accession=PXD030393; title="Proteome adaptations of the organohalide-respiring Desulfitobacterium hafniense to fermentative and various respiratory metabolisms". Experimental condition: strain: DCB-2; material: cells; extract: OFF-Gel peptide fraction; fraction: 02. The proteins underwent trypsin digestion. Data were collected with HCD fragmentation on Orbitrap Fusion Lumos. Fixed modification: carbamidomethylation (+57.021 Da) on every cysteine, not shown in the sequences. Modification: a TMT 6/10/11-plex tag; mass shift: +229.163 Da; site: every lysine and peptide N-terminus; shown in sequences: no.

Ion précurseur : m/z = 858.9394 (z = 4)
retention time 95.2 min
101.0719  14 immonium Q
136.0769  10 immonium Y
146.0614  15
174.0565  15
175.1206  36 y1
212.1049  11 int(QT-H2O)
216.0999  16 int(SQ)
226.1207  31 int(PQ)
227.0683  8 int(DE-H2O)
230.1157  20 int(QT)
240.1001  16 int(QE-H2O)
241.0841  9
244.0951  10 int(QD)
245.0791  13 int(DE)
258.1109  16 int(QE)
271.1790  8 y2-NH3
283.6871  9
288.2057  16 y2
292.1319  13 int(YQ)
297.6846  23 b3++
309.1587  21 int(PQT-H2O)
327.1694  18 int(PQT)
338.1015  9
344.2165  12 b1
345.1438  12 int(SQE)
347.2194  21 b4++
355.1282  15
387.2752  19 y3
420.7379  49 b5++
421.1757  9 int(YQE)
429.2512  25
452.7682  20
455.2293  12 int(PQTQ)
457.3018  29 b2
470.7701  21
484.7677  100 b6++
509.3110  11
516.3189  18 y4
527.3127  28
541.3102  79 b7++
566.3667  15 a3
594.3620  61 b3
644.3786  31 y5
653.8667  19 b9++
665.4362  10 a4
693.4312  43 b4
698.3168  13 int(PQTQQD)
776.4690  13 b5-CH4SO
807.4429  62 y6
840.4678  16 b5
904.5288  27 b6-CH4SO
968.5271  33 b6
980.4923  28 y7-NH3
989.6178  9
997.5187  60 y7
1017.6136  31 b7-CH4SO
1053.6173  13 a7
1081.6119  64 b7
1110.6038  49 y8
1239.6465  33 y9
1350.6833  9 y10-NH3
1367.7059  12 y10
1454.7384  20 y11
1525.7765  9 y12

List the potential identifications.
1) NLHVM[+15.9949]QLPQTQQDEASQELW[+3.9949]YQEVLR, high

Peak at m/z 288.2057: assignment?
That's y2 at m/z 288.2057, in other words the last 2 residues (LR), charge 1+.

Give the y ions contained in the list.
y1, y2, y3, y4, y5, y6, y7, y8, y9, y10, y11 and y12.

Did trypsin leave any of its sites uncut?
No missed cleavages.